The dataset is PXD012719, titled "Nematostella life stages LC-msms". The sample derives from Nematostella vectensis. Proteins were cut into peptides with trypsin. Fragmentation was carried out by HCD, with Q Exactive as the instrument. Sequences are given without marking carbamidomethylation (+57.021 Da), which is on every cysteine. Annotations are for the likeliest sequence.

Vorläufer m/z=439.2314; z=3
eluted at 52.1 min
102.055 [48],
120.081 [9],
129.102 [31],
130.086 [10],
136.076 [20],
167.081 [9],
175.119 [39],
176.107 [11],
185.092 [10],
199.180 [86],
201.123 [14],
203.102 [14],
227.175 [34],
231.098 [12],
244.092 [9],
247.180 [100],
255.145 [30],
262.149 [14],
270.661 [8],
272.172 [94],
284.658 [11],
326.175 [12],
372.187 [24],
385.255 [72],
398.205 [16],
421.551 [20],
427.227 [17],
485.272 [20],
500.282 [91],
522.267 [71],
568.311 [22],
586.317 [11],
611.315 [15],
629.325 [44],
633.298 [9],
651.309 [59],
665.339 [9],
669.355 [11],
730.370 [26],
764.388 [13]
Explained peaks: 175.12 is y1, 272.17 is y2, 385.26 is y3, 500.28 is y4, 629.33 is y5, 730.37 is y6, 372.19 is b3, 485.27 is b4, 586.32 is b5, 255.15 is y2-NH3, 611.32 is y5-H2O, 120.08 is b2-H2O++, 568.31 is b5-H2O, 284.66 is b5-H2O++, 669.36 is b6-H2O, 185.09 is int. TT-H2O, 203.10 is int. TT, 231.10 is int. TE, 244.09 is int. QD, 102.06 is imm. E
Best hit: KQDLTTEDIPR
P(correct): 0.99
Modified residues: none; Matched intensity: 52%; Cleavages seen: 8 of 10; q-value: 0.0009; Protein match: Vitellogenin (NEMVEDRAFT_v1g205229, A7S177); Species: Nematostella vectensis; Observed mass: 1314.672 Da; Order not shown by the fragments: K1-D3